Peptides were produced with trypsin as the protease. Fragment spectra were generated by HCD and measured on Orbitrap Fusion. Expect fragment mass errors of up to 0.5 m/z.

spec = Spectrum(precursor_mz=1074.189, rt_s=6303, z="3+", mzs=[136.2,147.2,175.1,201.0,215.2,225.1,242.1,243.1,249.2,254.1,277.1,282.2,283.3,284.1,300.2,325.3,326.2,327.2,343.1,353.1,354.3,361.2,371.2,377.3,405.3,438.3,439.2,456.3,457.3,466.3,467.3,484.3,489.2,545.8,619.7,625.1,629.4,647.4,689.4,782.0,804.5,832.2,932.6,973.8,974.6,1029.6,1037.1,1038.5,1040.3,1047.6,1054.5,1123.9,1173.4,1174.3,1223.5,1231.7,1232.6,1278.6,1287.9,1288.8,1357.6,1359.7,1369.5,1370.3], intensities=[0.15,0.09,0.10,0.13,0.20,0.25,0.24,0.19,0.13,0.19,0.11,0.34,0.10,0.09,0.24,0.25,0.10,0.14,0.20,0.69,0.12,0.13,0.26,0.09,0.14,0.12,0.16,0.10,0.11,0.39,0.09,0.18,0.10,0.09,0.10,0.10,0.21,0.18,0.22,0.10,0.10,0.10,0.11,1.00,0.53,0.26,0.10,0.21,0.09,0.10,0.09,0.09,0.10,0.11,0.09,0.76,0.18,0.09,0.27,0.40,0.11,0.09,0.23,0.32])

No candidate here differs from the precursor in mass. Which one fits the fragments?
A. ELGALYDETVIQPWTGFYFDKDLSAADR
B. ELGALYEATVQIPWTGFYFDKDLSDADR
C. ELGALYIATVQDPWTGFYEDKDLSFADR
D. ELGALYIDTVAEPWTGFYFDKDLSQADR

(D)
Matched ions (b and y): 10 for A, 13 for B, 15 for C and 19 for D.

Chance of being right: 99%
Marked peaks: 136.2 = imm Y, 175.1 = y1+, 215.2 = a2+, 225.1 = b2-H2O+, 282.2 = b3-H2O+, 300.2 = b3+, 361.2 = y3+, 371.2 = b4+, 456.3 = a5+, 466.3 = b5-H2O+, 467.3 = b5-H2O+ isotope, 484.3 = b5+, 489.2 = y4+, 647.4 = b6+, 689.4 = y6+, 804.5 = y7+, 832.2 = y14++, 932.6 = b17++ or y8+, 973.8 = y16++, 1047.6 = y9+ or a10+, 1287.9 = y22++, 1357.6 = y11+, 1369.5 = y23++